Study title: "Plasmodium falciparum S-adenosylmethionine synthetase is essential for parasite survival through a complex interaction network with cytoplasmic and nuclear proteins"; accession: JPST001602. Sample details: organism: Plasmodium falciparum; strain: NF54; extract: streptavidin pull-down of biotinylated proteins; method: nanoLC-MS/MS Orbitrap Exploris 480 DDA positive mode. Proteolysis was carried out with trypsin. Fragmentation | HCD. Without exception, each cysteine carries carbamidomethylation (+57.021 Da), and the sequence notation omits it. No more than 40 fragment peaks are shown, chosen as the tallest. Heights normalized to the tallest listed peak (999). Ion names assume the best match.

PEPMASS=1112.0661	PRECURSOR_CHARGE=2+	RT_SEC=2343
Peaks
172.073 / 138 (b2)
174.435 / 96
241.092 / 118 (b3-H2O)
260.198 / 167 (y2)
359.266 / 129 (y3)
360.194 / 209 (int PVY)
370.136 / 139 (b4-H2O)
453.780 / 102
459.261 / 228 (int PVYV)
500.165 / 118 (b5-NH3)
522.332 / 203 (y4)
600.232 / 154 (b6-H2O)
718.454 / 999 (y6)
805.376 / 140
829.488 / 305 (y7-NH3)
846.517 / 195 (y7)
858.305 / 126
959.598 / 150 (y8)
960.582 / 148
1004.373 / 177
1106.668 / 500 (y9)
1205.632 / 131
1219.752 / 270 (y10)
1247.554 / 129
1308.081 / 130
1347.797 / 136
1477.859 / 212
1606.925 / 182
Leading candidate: NGSEETEEQLFIQPVYVLK (high)
PTMs: none
Molecular formula: C100H155N23O34
Calculated mass: 2222.1107 Da
Precursor mass error: +3.1 ppm
Explained intensity: 70%
Observed mass: 2222.118 Da
Order not shown by the fragments: N1-G2, S3-Q9, P14-V15, L18-K19